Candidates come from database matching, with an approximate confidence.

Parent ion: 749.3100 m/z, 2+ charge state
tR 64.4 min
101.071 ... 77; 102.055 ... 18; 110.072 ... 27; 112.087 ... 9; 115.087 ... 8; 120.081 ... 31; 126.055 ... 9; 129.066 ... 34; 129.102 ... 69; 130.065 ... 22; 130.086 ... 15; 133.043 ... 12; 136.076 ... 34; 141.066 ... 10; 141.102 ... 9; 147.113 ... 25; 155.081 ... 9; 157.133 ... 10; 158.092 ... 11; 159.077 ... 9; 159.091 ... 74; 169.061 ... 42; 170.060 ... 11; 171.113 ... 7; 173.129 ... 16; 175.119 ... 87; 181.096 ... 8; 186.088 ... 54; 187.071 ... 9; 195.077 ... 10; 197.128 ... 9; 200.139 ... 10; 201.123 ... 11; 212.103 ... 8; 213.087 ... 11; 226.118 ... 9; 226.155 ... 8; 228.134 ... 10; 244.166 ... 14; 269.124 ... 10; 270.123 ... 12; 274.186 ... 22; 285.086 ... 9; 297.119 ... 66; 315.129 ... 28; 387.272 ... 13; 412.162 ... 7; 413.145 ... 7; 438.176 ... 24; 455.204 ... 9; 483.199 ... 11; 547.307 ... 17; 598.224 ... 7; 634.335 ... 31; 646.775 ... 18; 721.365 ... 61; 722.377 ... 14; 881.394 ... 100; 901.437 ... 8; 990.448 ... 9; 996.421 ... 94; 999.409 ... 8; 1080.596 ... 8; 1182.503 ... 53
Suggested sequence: EGQWDC(cam)SSC(cam)LVR selected as M+1
Confidence in the match: 0.90
PTMs: carbamidomethylation on C6 and carbamidomethylation on C9
Elemental formula: C60H93N19O22S2
From protein: E3 SUMO-protein ligase RanBP2 (RANBP2, P49792)
Protein positions: 1544-1555
Organism: Homo sapiens
Measured neutral mass: 1496.605 Da (M+1 peak)
Assignments:
mz,ion
175.119,y1
274.186,y2
387.272,y3
547.307,y4
634.335,y5
721.365,y6
881.394,y7
996.421,y8
1182.503,y9
187.071,b2
315.129,b3
158.092,y1-NH3
646.775,y10-H2O(2+)
169.061,b2-H2O
297.119,b3-H2O
483.199,b4-H2O
598.224,b5-H2O
102.055,a1
159.077,a2
186.088,int. GQ
101.071,Imm-Q
112.087,Imm-R-NH3
133.043,Imm-C(cam)
159.091,Imm-W

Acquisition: The sample derives from Homo sapiens. The sample: strain: ZR-75-1; material: cultured breast cancer cells; health: breast carcinoma cell line; method: label-free LC-MS/MS, Q Exactive. The protein sample was treated with trypsin for digestion. The method of fragmentation was HCD.